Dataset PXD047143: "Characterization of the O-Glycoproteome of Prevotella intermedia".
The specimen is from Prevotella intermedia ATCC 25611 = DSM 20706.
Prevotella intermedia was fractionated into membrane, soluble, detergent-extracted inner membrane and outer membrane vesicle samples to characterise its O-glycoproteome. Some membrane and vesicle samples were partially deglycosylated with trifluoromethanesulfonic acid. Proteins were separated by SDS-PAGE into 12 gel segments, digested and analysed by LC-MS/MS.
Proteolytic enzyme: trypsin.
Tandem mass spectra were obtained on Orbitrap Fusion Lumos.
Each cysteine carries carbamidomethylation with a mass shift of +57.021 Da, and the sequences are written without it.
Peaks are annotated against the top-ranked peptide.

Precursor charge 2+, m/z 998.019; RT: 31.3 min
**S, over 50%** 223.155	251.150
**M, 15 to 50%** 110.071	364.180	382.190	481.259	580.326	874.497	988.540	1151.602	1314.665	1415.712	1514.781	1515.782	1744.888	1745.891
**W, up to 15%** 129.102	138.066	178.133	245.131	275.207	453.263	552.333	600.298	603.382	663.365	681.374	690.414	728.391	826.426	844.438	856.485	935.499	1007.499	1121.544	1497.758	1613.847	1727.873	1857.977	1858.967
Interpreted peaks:
* 275.207 = y2+ +KK
* 603.382 = y6+
* 690.414 = y7+ +S
* 874.497 = y9+ +PS
* 988.540 = y10+ +N
* 1151.602 = y11+ +Y
* 1314.665 = y12+ +Y
* 1415.712 = y13+ +T
* 1514.781 = y14+ +V
* 1613.847 = y15+ +V
* 1744.888 = y16+ +M
* 1857.977 = y17+ +I
* 251.150 = b2+ +HI
* 382.190 = b3+ +M
* 481.259 = b4+ +V
* 580.326 = b5+ +V
* 681.374 = b6+ +T
* 844.438 = b7+ +Y
* 1007.499 = b8+ +Y
* 1121.544 = b9+ +N
* 129.102 = y1-H2O+
* 856.485 = y9-H2O+
* 1497.758 = y14-NH3+
* 1727.873 = y16-NH3+
* 364.180 = b3-H2O+
* 663.365 = b6-H2O+
* 826.426 = b7-H2O+
* 223.155 = a2+
* 453.263 = a4+
* 552.333 = a5+
* 245.131 = internal-IM
* 110.071 = immonium H
* 1515.782 = y14+ iso1
* 1745.891 = y16+ iso1
* 1858.967 = y17+ iso1
Peptide matches: {"HIMVVTYYNPSSGTGIKK": 0.99}
Modifications: none
Calculated monoisotopic mass: 1994.0295 Da
Share of listed intensity explained: 96%
Backbone bonds with an ion: 12 of 17
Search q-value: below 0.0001
Observed mass: 1994.023 Da